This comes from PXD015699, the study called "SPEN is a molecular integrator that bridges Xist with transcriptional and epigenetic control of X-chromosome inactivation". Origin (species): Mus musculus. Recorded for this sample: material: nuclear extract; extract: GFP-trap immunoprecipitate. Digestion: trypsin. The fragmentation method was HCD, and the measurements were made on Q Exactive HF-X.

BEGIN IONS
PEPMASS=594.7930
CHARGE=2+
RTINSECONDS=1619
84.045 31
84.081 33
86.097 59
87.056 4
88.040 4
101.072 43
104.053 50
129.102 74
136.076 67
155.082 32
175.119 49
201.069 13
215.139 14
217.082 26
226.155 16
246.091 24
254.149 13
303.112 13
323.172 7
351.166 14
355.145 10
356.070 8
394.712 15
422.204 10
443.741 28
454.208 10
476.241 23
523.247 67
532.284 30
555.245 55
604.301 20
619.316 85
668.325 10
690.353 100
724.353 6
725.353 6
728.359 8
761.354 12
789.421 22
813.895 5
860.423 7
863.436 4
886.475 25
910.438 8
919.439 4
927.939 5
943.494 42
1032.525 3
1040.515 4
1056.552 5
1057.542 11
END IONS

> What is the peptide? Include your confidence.
MNGPVASGNSVR
Certainty: very strong

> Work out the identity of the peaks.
{"y1": 175.119, "y5": 532.284, "y6": 619.316, "y7": 690.353, "y8": 789.421, "y9": 886.475, "y9^2+": 443.741, "y10": 943.494, "y11": 1057.542, "b2": 246.091, "b3": 303.112, "y11-NH3": 1040.515, "internal GPV": 254.149, "imm. N": 87.056, "imm. M": 104.053}

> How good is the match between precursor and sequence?
From the calculated m/z, 594.7931, an error of -0.2 ppm follows.

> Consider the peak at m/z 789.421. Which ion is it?
For m/z 789.421, the assignment is y8: the last 8 residues (VASGNSVR), charge 1+.